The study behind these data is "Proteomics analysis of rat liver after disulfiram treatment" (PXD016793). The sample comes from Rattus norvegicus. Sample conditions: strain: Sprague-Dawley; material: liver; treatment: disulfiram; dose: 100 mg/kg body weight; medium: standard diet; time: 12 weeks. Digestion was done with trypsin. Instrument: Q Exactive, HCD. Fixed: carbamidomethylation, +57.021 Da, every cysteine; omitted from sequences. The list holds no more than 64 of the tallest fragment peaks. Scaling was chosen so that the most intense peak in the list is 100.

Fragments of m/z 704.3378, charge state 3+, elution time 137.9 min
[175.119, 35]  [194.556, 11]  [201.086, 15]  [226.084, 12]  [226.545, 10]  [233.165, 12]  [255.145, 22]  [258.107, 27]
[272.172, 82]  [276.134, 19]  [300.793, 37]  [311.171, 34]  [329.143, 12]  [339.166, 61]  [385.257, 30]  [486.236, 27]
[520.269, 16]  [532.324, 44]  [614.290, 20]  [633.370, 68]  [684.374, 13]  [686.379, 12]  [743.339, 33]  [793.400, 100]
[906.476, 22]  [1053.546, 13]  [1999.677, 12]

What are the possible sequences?
1. [Gln->pyro-Glu]-QNLFQEAEDFLCTFLPR (confident)

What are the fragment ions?
175.119 y1
201.086 int(EA)
226.084 b2
255.145 y2-NH3
258.107 int(QE)
272.172 y2
276.134 int(FQ)
311.171 a3
329.143 int(QEA)
339.166 b3
385.257 y3
486.236 b4
532.324 y4
614.290 b5
633.370 y5
743.339 b6
793.400 y6
906.476 y7
1053.546 y8